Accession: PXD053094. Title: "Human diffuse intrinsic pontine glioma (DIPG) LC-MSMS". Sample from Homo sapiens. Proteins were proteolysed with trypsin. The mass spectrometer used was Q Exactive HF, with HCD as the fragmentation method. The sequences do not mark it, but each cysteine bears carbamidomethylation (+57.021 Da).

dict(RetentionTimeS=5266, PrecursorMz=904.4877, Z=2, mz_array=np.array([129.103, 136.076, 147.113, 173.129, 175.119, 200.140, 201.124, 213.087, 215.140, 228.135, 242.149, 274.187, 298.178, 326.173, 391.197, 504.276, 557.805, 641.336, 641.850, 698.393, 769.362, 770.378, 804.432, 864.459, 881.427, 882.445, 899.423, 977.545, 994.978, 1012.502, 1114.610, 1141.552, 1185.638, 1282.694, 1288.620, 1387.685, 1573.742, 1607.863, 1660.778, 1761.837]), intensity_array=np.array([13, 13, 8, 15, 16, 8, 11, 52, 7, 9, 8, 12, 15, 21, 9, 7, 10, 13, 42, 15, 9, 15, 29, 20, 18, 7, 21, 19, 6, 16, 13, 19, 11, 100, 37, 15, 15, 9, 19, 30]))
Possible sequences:
#1 SLPDIPAHLNIFSEVR (prob. 99%)
Error: -1.1 ppm; Intensity explained: 58%; Bond coverage: 10 of 15; Source protein: Mediator of RNA polymerase II transcription subunit 14 (MED14, O60244); Location: 786-801; Protein's organism: Homo sapiens; Precursor neutral mass: 1806.961 Da; Stretches of unproven order: S1-L2, N10-E14
Matched peaks: a(2) = 173.129 | y(1) = 175.119 | internal-LN-CO = 200.140 | b(2) = 201.124 | internal-PD = 213.087 | internal-LN = 228.135 | y(2) = 274.187 | b(3) = 298.178 | internal-LPD = 326.173 | y(9)(2+) = 557.805 | y(11)(2+) = 641.850 | y(12)(2+) = 698.393 | y(14)(2+) = 804.432 | y(7) = 864.459 | y(8) = 977.545 | y(9) = 1114.610 | y(10) = 1185.638 | y(11) = 1282.694 | y(14) = 1607.863